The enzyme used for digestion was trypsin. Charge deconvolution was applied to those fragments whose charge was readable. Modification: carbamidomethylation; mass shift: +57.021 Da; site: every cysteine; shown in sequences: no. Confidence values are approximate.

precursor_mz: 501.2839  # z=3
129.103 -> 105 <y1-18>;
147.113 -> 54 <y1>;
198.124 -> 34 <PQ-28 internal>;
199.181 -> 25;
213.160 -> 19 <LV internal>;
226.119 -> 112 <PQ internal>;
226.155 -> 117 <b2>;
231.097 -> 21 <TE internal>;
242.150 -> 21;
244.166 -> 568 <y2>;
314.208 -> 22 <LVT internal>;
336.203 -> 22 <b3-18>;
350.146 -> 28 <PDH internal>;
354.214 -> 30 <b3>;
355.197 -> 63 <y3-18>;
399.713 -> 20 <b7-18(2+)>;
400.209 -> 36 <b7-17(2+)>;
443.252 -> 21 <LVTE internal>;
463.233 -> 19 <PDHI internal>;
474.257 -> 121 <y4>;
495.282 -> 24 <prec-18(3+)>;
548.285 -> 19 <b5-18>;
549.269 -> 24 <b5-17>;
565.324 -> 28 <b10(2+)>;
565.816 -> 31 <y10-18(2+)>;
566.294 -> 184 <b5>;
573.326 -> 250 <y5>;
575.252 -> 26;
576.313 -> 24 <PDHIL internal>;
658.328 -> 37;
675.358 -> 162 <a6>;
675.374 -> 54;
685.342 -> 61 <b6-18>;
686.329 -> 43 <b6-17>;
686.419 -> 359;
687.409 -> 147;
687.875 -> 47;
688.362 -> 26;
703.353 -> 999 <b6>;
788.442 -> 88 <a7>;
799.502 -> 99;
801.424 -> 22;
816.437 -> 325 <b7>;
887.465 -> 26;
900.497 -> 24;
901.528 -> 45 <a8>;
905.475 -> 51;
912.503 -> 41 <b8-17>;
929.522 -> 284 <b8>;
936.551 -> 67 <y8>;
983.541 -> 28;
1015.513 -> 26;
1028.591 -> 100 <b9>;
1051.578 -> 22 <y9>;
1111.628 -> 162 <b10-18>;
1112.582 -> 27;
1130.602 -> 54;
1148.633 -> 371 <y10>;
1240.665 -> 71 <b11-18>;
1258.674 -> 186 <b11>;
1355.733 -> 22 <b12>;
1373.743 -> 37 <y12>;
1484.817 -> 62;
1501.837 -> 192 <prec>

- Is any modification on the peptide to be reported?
  No, there is none to report.

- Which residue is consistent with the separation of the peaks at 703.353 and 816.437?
  That is a gap of 113.084, so it matches leucine or isoleucine (L/I) (residue mass 113.084).

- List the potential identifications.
  - KPQPDHILVTEPK - 0.99

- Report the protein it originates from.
  40S ribosomal protein S3 (Q95V36, Spodoptera frugiperda), residues 203 to 215 (not unique: other genes encoding it, 3).